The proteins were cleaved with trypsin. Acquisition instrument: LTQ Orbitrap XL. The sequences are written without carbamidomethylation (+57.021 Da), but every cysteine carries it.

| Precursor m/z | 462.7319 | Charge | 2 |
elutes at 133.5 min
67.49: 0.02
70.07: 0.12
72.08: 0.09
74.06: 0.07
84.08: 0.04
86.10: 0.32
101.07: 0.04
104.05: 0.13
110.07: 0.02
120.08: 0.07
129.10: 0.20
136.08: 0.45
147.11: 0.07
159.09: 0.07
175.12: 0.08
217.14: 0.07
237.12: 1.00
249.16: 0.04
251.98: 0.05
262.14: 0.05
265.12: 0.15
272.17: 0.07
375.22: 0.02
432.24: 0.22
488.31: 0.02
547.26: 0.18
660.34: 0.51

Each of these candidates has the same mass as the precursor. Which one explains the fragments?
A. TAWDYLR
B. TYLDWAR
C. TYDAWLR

TYLDWAR, candidate B. Number of matched b and y ions: 1 for A, 5 for B and 3 for C.

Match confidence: fairly high, 95%
Peak identities: {"a2": 237.12, "y5": 660.34, "Y immonium": 136.08, "L/I immonium": 86.10, "y3": 432.24, "y4": 547.26, "b2": 265.12, "y1": 175.12, "a1": 74.06, "W immonium": 159.09}